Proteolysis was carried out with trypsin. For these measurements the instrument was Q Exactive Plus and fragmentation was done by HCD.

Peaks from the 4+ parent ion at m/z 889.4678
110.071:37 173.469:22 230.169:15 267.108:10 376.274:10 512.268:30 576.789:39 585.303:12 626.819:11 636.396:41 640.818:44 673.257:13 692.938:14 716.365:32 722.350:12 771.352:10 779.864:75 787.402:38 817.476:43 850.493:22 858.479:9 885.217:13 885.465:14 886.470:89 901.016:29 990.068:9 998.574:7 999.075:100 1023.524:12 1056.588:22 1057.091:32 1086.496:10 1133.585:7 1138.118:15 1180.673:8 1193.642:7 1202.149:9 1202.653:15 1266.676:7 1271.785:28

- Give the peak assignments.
  376.27 y1 +K[TMT6plex]
817.48 y5
1271.79 y7 +PK[TMT6plex]
636.40 y7^2+
692.94 y8^2+ +L
850.49 y11^2+ +GEE
901.02 y12^2+ +T
999.08 y14^2+ +PV
1056.59 y15^2+ +D
1138.12 y16^2+ +Y
1202.15 y17^2+ +Q
1266.68 y18^2+ +E
716.37 b4
787.40 b5 +A
886.47 b6 +V
1023.52 b7 +H
512.27 b7^2+
576.79 b8^2+ +E
640.82 b9^2+ +Q
722.35 b10^2+ +Y
779.86 b11^2+ +D
990.07 y14-18^2+
1193.64 y17-17^2+
771.35 b11-17^2+
858.48 a6
885.22 parent-17^4+
267.11 internal HE
110.07 Imm-H
230.17 intact tag
885.47 parent-17^4+ M+1
1057.09 y15^2+ M+1
1202.65 y17^2+ M+1

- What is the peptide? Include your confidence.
  [TMT6plex]-EEIDAVHEQYDPVTGEELPK[TMT6plex]PSWAK[TMT6plex] (prob. 99%)

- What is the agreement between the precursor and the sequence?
  Calculation gives m/z 889.4710, hence an error of -3.6 ppm.